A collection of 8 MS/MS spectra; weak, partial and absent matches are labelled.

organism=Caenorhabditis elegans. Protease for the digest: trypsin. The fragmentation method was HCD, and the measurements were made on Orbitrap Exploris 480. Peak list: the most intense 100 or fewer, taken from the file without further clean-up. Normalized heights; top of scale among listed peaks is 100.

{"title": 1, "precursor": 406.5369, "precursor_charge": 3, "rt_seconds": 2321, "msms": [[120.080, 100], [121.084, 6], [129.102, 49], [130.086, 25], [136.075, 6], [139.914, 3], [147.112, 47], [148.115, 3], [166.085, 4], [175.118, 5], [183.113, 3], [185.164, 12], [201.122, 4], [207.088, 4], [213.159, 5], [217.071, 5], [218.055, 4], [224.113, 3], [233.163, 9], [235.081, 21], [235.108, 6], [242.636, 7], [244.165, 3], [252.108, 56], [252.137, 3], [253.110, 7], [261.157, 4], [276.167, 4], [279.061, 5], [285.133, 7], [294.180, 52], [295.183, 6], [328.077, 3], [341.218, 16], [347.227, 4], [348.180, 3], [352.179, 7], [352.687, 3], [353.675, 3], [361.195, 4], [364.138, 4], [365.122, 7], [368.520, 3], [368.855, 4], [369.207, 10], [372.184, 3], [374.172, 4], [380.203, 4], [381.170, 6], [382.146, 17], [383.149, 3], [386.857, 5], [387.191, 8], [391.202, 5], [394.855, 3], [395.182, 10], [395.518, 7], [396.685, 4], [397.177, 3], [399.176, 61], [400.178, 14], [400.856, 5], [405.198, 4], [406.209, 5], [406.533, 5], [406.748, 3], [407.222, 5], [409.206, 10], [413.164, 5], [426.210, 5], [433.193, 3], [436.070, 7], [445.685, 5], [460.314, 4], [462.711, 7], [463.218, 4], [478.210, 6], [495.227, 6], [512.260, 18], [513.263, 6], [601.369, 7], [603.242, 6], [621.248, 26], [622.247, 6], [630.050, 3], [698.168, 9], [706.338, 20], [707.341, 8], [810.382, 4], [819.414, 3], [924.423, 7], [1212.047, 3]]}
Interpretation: NHFLLS[-18.0106]DDFK (very low, 35%); NHFLLSD[-18.0106]DFK (very low, 35%); NHFLLSDD[-18.0106]FK (very low, 20%)
The doubt is over which residue is modified.
Fragment assignments (top candidate):
m/z 147.112: y(1)
m/z 294.180: y(2)
m/z 409.206: y(3)
m/z 706.338: y(6)
m/z 353.675: y(6)++
m/z 819.414: y(7)
m/z 368.520: y(9)+++
m/z 252.108: b(2)
m/z 399.176: b(3)
m/z 512.260: b(4)
m/z 924.423: b(8)
m/z 462.711: b(8)++
m/z 129.102: y(1)-H2O
m/z 130.086: y(1)-NH3
m/z 276.167: y(2)-H2O
m/z 235.081: b(2)-NH3
m/z 381.170: b(3)-H2O
m/z 382.146: b(3)-NH3
m/z 495.227: b(4)-NH3
m/z 396.685: b(7)-NH3++
m/z 224.113: a(2)
m/z 400.856: p-NH3+++
m/z 406.533: p+++
m/z 183.113: internal LS[-18.0106]
m/z 233.163: internal FL-CO
m/z 261.157: internal FL
m/z 285.133: internal HF
m/z 413.164: internal LS[-18.0106]DD
m/z 120.080: F immonium
m/z 121.084: F immonium isotope
m/z 148.115: y(1) isotope
m/z 253.110: b(2) isotope
m/z 295.183: y(2) isotope
m/z 368.855: y(9)+++ isotope
m/z 383.149: b(3)-NH3 isotope
m/z 400.178: b(3) isotope
m/z 463.218: b(8)++ isotope
m/z 513.263: b(4) isotope
m/z 707.341: y(6) isotope

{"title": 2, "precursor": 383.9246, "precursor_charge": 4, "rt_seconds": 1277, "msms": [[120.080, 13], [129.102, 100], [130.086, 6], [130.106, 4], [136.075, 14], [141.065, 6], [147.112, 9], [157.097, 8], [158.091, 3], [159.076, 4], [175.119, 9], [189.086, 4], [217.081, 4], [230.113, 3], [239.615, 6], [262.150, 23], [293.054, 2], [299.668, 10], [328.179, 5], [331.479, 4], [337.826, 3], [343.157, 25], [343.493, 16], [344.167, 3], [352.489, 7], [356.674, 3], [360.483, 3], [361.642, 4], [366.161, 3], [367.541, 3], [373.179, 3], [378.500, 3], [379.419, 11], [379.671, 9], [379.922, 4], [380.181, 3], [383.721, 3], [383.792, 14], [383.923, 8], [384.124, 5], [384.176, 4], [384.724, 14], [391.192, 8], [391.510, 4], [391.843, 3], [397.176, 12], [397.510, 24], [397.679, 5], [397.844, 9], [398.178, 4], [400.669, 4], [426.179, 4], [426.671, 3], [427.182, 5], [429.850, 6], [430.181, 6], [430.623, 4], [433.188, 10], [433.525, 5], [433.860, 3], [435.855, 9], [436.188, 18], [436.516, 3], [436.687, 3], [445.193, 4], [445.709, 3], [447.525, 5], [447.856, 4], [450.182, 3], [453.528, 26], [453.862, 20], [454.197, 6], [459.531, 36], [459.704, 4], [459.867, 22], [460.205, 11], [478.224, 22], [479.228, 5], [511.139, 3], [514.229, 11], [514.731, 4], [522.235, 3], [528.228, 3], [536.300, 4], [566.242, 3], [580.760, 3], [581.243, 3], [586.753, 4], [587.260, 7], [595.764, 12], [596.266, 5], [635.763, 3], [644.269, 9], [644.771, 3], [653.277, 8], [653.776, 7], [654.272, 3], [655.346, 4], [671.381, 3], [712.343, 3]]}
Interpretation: no reliable match

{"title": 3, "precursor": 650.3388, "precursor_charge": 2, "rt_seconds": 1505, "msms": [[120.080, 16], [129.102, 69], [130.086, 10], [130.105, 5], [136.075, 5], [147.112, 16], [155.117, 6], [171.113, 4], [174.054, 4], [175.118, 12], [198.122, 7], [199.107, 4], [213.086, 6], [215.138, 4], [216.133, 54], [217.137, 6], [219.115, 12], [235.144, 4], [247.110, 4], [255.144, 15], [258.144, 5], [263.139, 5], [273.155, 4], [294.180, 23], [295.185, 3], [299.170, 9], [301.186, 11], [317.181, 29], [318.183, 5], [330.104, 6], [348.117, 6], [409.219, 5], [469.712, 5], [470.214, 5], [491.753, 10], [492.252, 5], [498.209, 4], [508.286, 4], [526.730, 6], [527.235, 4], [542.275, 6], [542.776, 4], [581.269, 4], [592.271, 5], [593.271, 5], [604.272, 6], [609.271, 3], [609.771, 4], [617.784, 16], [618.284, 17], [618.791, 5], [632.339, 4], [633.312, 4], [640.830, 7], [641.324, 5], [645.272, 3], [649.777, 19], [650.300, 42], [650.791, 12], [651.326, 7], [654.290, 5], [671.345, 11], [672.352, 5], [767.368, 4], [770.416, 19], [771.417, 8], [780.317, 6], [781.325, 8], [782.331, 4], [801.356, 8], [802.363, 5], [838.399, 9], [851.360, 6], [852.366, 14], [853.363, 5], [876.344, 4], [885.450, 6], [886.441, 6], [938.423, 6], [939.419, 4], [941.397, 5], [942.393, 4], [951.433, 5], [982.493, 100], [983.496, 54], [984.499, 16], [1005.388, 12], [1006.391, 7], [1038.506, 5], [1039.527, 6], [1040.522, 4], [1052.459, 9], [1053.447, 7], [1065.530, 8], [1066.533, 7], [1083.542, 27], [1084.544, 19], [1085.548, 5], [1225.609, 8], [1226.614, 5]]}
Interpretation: SKTPDVYVAYR with an M+1 precursor (high, 90%)
Fragment assignments:
m/z 175.118: y(1)
m/z 409.219: y(3)
m/z 508.286: y(4)
m/z 671.345: y(5)
m/z 770.416: y(6)
m/z 885.450: y(7)
m/z 982.493: y(8)
m/z 491.753: y(8)++
m/z 1083.542: y(9)
m/z 542.275: y(9)++
m/z 216.133: b(2)
m/z 317.181: b(3)
m/z 1065.530: y(9)-H2O
m/z 198.122: b(2)-H2O
m/z 199.107: b(2)-NH3
m/z 299.170: b(3)-H2O
m/z 640.830: p-H2O++
m/z 136.075: Y immonium
m/z 217.137: b(2) isotope
m/z 318.183: b(3) isotope
m/z 492.252: y(8)++ isotope
m/z 542.776: y(9)++ isotope
m/z 672.352: y(5) isotope
m/z 771.417: y(6) isotope
m/z 983.496: y(8) isotope
m/z 984.499: y(8) 2nd isotope
m/z 1066.533: y(9)-H2O isotope
m/z 1084.544: y(9) isotope
m/z 1085.548: y(9) 2nd isotope

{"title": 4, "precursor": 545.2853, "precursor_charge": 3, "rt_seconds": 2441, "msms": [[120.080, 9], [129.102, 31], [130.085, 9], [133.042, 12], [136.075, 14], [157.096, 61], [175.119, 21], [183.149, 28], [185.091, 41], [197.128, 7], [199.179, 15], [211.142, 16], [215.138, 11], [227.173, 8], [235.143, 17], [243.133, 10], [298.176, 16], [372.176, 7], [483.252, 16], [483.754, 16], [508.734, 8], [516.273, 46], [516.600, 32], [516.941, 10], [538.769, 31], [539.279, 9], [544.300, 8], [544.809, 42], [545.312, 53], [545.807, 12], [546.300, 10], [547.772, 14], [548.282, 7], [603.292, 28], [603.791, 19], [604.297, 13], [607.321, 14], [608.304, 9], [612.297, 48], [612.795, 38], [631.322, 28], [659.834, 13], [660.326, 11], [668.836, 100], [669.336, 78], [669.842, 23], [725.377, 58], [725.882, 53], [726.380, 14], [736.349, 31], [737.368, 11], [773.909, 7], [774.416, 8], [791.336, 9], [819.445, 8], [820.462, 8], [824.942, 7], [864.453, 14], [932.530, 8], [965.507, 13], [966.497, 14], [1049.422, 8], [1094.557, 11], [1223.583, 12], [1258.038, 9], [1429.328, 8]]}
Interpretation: SPILEETKEW[+31.9898]TLR (high, 85%)
Fragment assignments:
m/z 175.119: y(1)
m/z 607.321: y(4)
m/z 736.349: y(5)
m/z 864.453: y(6)
m/z 965.507: y(7)
m/z 483.252: y(7)++
m/z 1094.557: y(8)
m/z 547.772: y(8)++
m/z 1223.583: y(9)
m/z 612.297: y(9)++
m/z 668.836: y(10)++
m/z 725.377: y(11)++
m/z 773.909: y(12)++
m/z 516.273: y(12)+++
m/z 185.091: b(2)
m/z 298.176: b(3)
m/z 538.769: y(8)-H2O++
m/z 603.292: y(9)-H2O++
m/z 659.834: y(10)-H2O++
m/z 660.326: y(10)-NH3++
m/z 157.096: a(2)
m/z 539.279: p-H2O+++
m/z 183.149: internal PI-CO
m/z 197.128: internal TL-H2O
m/z 199.179: internal IL-CO
m/z 211.142: internal PI
m/z 215.138: internal TL
m/z 227.173: internal IL
m/z 243.133: internal LE
m/z 372.176: internal LEE
m/z 483.754: y(7)++ isotope
m/z 603.791: y(9)-H2O++ isotope
m/z 604.297: y(9)-H2O++ 2nd isotope
m/z 612.795: y(9)++ isotope
m/z 669.336: y(10)++ isotope
m/z 669.842: y(10)++ 2nd isotope
m/z 725.882: y(11)++ isotope
m/z 726.380: y(11)++ 2nd isotope
m/z 774.416: y(12)++ isotope

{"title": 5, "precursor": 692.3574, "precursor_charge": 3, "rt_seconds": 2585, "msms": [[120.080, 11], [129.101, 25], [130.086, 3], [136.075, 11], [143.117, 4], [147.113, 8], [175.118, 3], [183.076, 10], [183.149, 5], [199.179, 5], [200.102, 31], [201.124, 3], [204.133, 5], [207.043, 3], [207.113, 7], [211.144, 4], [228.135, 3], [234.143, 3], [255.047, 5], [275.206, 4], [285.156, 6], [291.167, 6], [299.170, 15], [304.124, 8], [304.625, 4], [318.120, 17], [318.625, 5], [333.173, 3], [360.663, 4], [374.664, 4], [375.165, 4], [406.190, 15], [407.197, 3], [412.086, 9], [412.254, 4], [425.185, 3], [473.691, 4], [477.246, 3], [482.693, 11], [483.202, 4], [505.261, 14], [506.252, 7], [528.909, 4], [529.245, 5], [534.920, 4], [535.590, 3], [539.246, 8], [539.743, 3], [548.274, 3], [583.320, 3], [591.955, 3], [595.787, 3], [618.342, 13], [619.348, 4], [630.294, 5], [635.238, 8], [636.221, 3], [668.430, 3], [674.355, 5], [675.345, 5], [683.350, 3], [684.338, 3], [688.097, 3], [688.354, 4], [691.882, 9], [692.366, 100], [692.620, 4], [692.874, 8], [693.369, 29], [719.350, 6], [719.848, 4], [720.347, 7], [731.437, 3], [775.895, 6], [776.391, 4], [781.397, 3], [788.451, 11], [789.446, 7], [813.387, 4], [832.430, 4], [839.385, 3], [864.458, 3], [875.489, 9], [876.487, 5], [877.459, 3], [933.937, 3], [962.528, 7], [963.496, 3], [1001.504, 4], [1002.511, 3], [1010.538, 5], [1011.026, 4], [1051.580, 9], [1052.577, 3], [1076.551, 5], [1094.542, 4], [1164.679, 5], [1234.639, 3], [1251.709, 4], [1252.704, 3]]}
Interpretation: AQVLNGLSDTNSSGLLVD[+57.0215]SK (moderate, 75%)
Fragment assignments:
m/z 147.113: y(1)
m/z 234.143: y(2)
m/z 406.190: y(3)
m/z 505.261: y(4)
m/z 618.342: y(5)
m/z 731.437: y(6)
m/z 788.451: y(7)
m/z 875.489: y(8)
m/z 962.528: y(9)
m/z 1076.551: y(10)
m/z 200.102: b(2)
m/z 299.170: b(3)
m/z 412.254: b(4)
m/z 583.320: b(6)
m/z 129.101: y(1)-H2O
m/z 130.086: y(1)-NH3
m/z 183.076: b(2)-NH3
m/z 285.156: internal LNG
m/z 407.197: y(3) isotope
m/z 619.348: y(5) isotope
m/z 876.487: y(8) isotope

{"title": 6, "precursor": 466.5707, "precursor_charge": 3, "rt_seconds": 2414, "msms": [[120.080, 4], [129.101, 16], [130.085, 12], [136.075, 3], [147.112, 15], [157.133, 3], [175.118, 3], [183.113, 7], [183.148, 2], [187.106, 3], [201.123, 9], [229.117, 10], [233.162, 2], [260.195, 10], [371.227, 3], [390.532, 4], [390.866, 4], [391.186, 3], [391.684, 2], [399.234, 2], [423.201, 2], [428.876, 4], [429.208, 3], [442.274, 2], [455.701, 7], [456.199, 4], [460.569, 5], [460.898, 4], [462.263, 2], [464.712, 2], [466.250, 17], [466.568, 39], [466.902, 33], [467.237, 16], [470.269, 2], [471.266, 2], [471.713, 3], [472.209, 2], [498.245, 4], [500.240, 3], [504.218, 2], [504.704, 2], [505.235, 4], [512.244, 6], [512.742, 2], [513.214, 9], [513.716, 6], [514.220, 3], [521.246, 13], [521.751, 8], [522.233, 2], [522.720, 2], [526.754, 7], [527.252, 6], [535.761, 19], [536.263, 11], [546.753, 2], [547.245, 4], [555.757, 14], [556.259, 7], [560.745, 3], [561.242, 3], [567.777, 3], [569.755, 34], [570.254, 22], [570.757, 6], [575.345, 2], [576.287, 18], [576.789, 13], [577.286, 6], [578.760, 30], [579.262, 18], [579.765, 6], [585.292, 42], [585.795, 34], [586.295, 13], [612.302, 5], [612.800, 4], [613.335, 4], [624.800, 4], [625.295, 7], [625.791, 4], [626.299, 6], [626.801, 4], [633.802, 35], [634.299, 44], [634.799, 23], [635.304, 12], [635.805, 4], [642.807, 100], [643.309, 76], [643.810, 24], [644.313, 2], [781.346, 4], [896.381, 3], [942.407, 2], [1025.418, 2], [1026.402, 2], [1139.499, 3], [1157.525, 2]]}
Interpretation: LDVAAFKPEELK and a calcium ion in place of two protons (+37.947 Da), position not fixed by the fragments (high, 90%)
Fragment assignments:
m/z 147.112: y(1)
m/z 260.195: y(2)
m/z 391.186: y(6)++
m/z 500.240: y(8)++
m/z 535.761: y(9)++
m/z 585.292: y(10)++
m/z 390.532: y(10)+++
m/z 642.807: y(11)++
m/z 428.876: y(11)+++
m/z 229.117: b(2)
m/z 505.235: b(9)++
m/z 569.755: b(10)++
m/z 129.101: y(1)-H2O
m/z 130.085: y(1)-NH3
m/z 371.227: y(3)-H2O
m/z 526.754: y(9)-H2O++
m/z 576.287: y(10)-H2O++
m/z 633.802: y(11)-H2O++
m/z 634.299: y(11)-NH3++
m/z 560.745: b(10)-H2O++
m/z 561.242: b(10)-NH3++
m/z 201.123: a(2)
m/z 460.569: p-H2O+++
m/z 460.898: p-NH3+++
m/z 466.568: p+++
m/z 120.080: F immonium
m/z 390.866: y(10)+++ isotope
m/z 391.684: y(6)++ isotope
m/z 429.208: y(11)+++ isotope
m/z 466.902: p+++ isotope
m/z 467.237: p+++ 2nd isotope
m/z 527.252: y(9)-H2O++ isotope
m/z 536.263: y(9)++ isotope
m/z 570.254: b(10)++ isotope
m/z 570.757: b(10)++ 2nd isotope
m/z 576.789: y(10)-H2O++ isotope
m/z 577.286: y(10)-H2O++ 2nd isotope
m/z 585.795: y(10)++ isotope
m/z 586.295: y(10)++ 2nd isotope
m/z 634.799: y(11)-NH3++ isotope
m/z 635.304: y(11)-NH3++ 2nd isotope
m/z 635.805: y(11)-NH3++ 3rd isotope
m/z 643.309: y(11)++ isotope
m/z 643.810: y(11)++ 2nd isotope
m/z 644.313: y(11)++ 3rd isotope

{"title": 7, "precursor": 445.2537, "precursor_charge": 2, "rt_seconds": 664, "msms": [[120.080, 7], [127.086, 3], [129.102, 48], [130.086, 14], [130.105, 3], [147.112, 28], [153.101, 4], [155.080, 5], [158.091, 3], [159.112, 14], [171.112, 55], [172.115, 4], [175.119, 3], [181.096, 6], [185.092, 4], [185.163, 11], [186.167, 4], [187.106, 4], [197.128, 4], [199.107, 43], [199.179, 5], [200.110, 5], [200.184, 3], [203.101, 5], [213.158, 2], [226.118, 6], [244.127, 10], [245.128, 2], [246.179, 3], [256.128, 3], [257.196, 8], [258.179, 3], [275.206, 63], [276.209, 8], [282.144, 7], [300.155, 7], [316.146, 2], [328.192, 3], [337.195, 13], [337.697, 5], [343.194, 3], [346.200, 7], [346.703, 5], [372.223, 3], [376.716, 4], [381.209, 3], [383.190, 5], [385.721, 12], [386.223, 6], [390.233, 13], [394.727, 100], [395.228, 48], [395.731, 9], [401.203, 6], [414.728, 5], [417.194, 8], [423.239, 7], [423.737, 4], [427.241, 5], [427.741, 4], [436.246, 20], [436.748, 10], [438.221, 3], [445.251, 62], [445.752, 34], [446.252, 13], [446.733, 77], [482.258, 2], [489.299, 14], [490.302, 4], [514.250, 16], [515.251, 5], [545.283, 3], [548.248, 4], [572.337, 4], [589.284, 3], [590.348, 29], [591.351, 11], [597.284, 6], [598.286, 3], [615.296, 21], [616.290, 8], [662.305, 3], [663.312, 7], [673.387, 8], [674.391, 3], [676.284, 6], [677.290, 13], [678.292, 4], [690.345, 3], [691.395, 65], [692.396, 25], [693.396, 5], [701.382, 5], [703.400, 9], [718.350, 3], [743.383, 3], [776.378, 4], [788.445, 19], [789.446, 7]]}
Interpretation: TPTTVDKK (very high, 99%)
Fragment assignments:
m/z 147.112: y(1)
m/z 275.206: y(2)
m/z 390.233: y(3)
m/z 489.299: y(4)
m/z 590.348: y(5)
m/z 691.395: y(6)
m/z 346.200: y(6)++
m/z 788.445: y(7)
m/z 394.727: y(7)++
m/z 199.107: b(2)
m/z 300.155: b(3)
m/z 401.203: b(4)
m/z 615.296: b(6)
m/z 743.383: b(7)
m/z 129.102: y(1)-H2O
m/z 130.086: y(1)-NH3
m/z 257.196: y(2)-H2O
m/z 258.179: y(2)-NH3
m/z 372.223: y(3)-H2O
m/z 572.337: y(5)-H2O
m/z 673.387: y(6)-H2O
m/z 337.195: y(6)-H2O++
m/z 385.721: y(7)-H2O++
m/z 181.096: b(2)-H2O
m/z 282.144: b(3)-H2O
m/z 383.190: b(4)-H2O
m/z 482.258: b(5)-H2O
m/z 597.284: b(6)-H2O
m/z 171.112: a(2)
m/z 436.246: p-H2O++
m/z 445.251: p++
m/z 185.092: internal TT-H2O
m/z 203.101: internal TT
m/z 244.127: internal DK
m/z 316.146: internal TVD
m/z 343.194: internal VDK
m/z 417.194: internal TTVD
m/z 514.250: internal PTTVD
m/z 130.105: y(1)-H2O isotope
m/z 172.115: a(2) isotope
m/z 200.110: b(2) isotope
m/z 245.128: internal DK isotope
m/z 276.209: y(2) isotope
m/z 337.697: y(6)-H2O++ isotope
m/z 346.703: y(6)++ isotope
m/z 386.223: y(7)-H2O++ isotope
m/z 395.228: y(7)++ isotope
m/z 395.731: y(7)++ 2nd isotope
m/z 436.748: p-H2O++ isotope
m/z 445.752: p++ isotope
m/z 446.252: p++ 2nd isotope
m/z 490.302: y(4) isotope
m/z 515.251: internal PTTVD isotope
m/z 591.351: y(5) isotope
m/z 598.286: b(6)-H2O isotope
m/z 674.391: y(6)-H2O isotope
m/z 692.396: y(6) isotope
m/z 693.396: y(6) 2nd isotope
m/z 789.446: y(7) isotope

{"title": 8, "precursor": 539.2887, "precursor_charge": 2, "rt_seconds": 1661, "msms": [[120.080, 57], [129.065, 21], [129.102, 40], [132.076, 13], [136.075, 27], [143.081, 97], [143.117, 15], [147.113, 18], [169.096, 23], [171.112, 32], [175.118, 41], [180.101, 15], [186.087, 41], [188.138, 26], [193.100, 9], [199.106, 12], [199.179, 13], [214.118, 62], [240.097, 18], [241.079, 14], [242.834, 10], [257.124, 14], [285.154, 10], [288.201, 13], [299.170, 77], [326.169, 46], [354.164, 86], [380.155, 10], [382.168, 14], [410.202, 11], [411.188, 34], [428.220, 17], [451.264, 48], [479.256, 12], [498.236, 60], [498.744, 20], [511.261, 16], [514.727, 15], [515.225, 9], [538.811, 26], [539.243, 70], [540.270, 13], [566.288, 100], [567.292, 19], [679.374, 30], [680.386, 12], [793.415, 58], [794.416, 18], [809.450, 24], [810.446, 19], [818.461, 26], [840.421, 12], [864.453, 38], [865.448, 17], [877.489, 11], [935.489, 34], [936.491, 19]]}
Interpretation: AAAANLN[+0.9840]YIR (very high, 99%)
Fragment assignments:
m/z 175.118: y(1)
m/z 288.201: y(2)
m/z 451.264: y(3)
m/z 566.288: y(4)
m/z 679.374: y(5)
m/z 793.415: y(6)
m/z 864.453: y(7)
m/z 935.489: y(8)
m/z 143.081: b(2)
m/z 214.118: b(3)
m/z 285.154: b(4)
m/z 382.168: b(5)-NH3
m/z 257.124: internal AAN
m/z 299.170: internal ANL
m/z 136.075: Y immonium
m/z 567.292: y(4) isotope
m/z 794.416: y(6) isotope
m/z 936.491: y(8) isotope